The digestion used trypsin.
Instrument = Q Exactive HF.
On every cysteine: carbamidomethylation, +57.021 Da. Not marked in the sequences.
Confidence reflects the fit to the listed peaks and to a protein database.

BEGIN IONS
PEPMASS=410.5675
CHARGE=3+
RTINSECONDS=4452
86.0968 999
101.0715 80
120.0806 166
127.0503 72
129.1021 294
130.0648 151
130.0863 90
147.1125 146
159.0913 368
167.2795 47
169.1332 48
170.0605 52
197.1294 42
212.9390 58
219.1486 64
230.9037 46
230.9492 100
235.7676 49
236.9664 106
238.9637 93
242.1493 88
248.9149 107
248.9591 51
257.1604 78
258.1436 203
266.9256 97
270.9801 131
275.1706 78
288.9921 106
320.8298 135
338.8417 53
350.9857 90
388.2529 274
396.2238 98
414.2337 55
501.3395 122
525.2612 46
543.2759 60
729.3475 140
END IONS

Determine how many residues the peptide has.
It contains 10 residues.

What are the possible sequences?
GDKLEWIIQK
Confidence: 99%
Other candidates: n/a

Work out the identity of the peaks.
L/I immonium 86.0968, W immonium 159.0913, y1-H2O 129.1021, y3 388.2529, y2-NH3 258.1436, y1 147.1125, b6 729.3475, y4 501.3395, b4-H2O 396.2238, y1-NH3 130.0863, internal IQ 242.1493, Q immonium 101.0715, y2 275.1706, y2-H2O 257.1604, b5 543.2759, b4 414.2337, b5-H2O 525.2612

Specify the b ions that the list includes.
b4, b5 and b6.

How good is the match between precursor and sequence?
Error -0.7 ppm vs. calculated m/z 410.5678.